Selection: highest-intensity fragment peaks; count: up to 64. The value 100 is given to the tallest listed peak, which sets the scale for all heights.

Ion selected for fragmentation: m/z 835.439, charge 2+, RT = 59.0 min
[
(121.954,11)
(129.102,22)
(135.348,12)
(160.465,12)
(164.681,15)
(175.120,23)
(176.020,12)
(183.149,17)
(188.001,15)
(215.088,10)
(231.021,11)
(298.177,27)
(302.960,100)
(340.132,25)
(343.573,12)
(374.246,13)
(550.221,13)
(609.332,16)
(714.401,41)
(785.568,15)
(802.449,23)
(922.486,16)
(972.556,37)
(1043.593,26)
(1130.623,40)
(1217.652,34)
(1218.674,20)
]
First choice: [Gln->pyro-Glu]-QMPLSSAGLQNSVAKR
Confidence: 0.99
Mods: cyclisation to pyroglutamate on the N-terminus
Theoretical neutral mass: 1668.8617 Da
Share of listed intensity explained: 51%
From protein: MAP7 domain-containing protein 3 (MAP7D3, Q8IWC1)
Species: Homo sapiens
Neutral mass: 1668.863 Da
Assigned peaks: [(175.120, "y(1)+"), (374.246, "y(3)+"), (802.449, "y(7)+"), (972.556, "y(9)+"), (1043.593, "y(10)+"), (1130.623, "y(11)+"), (1217.652, "y(12)+"), (609.332, "y(12)++"), (714.401, "y(14)++"), (340.132, "b(3)+"), (215.088, "a(2)+"), (298.177, "internal PLS")]

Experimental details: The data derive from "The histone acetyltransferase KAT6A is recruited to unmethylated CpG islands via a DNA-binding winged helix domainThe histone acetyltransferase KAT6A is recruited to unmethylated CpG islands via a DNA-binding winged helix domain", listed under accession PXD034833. Sample: Homo sapiens. Experimental condition: strain: HEK293; material: cells; extract: FLAG immunoprecipitation. The digest was prepared with trypsin. Run on Q Exactive HF, fragmented with HCD.